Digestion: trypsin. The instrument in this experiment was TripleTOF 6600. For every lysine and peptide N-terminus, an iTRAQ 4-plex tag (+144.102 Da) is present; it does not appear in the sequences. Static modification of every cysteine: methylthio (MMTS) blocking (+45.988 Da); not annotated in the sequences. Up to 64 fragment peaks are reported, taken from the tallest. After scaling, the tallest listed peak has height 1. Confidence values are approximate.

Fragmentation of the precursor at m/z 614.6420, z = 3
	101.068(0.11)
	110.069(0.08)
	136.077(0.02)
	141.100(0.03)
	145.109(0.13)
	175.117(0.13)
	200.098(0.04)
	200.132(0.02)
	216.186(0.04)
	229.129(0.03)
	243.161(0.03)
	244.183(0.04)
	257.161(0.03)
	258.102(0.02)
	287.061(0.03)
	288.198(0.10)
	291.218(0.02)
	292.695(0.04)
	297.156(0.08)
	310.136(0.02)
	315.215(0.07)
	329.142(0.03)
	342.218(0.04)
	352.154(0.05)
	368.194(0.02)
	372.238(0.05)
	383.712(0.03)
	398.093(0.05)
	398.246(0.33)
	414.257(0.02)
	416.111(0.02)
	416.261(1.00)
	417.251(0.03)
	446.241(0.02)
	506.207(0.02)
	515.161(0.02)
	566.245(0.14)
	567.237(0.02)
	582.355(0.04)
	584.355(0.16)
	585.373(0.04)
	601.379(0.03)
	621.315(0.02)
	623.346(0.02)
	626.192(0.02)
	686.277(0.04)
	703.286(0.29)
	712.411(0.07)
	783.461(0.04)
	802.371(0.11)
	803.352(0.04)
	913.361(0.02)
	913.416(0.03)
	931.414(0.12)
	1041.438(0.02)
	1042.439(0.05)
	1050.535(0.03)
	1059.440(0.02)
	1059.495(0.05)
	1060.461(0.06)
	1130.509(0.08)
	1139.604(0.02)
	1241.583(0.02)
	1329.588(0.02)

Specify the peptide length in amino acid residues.
15 amino acid residues.

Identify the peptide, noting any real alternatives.
VATPAQAQEVHCELR [very strong, 99%]

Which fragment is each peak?
m/z 110.069: imm(H)
m/z 145.109: cleaved tag
m/z 175.117: y1
m/z 216.186: a1
m/z 287.061: int HC
m/z 288.198: y2
m/z 297.156: int PAQ
m/z 315.215: b2
m/z 352.154: y5²⁺
m/z 368.194: int PAQA
m/z 398.246: b3-H2O
m/z 416.261: b3
m/z 417.251: y3
m/z 566.245: y4
m/z 584.355: b5
m/z 686.277: y5-NH3
m/z 712.411: b6
m/z 783.461: b7
m/z 802.371: y6
m/z 913.416: y7-H2O
m/z 931.414: y7
m/z 1042.439: y8-NH3
m/z 1130.509: y9
m/z 1139.604: b10
m/z 1329.588: y11

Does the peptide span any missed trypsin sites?
The peptide contains none.

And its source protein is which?
Triosephosphate isomerase (COLO4_18514, A0A1R3J8Y9), residues 176 to 190.

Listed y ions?
y1, y2, y3, y4, y5, y6, y7, y9 and y11.